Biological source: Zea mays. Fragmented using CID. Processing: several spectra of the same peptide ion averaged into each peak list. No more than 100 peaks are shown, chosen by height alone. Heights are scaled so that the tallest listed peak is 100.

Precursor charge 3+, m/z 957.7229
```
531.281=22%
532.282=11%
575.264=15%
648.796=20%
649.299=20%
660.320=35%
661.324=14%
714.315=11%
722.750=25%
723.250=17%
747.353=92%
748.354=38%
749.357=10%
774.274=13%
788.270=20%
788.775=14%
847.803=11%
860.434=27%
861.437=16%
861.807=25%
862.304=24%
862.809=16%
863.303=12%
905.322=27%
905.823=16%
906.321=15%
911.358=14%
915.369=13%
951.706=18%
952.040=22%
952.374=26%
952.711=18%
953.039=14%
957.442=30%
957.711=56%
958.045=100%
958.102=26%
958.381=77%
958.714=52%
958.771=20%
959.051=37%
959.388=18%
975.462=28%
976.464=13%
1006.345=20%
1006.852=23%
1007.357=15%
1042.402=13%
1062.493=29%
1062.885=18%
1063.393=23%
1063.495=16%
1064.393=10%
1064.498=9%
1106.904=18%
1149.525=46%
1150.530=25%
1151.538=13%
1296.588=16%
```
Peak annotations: y4 (531.281) | y5 +E (660.320) | y6 +S (747.353) | y7 +L (860.434) | y8 +D (975.462) | y9 +S (1062.493) | y10 +S (1149.525) | y10++ (575.264) | y11 +F (1296.588) | y11++ (648.796) | y12++ +M (714.315) | y16++ (915.369) | b7 (911.358) | b8 +M (1042.402) | b12++ (722.750) | b13++ +M (788.270) | b14++ +F (861.807) | b15++ +S (905.322) | b17++ +SD (1006.345) | b18++ +L (1062.885) | p-H2O+++ (951.706) | p+++ (957.711) | y4 iso1 (532.282) | y11++ iso1 (649.299) | y5 iso1 (661.324) | b12++ iso1 (723.250) | y6 iso1 (748.354) | y6 iso2 (749.357) | b13++ iso1 (788.775) | y7 iso1 (861.437) | b14++ iso1 (862.304) | b14++ iso2 (862.809) | b14++ iso3 (863.303) | b15++ iso1 (905.823) | b15++ iso2 (906.321) | p-H2O+++ iso1 (952.040) | p-H2O+++ iso2 (952.374) | p-H2O+++ iso3 (952.711) | p+++ iso1 (958.045) | p+++ iso2 (958.381) | p+++ iso3 (958.714) | y8 iso1 (976.464) | b17++ iso1 (1006.852) | b17++ iso2 (1007.357) | b18++ iso1 (1063.393) | y9 iso1 (1063.495) | y9 iso2 (1064.498) | y10 iso1 (1150.530) | y10 iso2 (1151.538)
Putative peptide: YHSLC[+57.0215]SYMGDDDMFSSDLSEDQLR - strong, 90%
Formula: C119H175N31O46S3; Intensity explained: 86%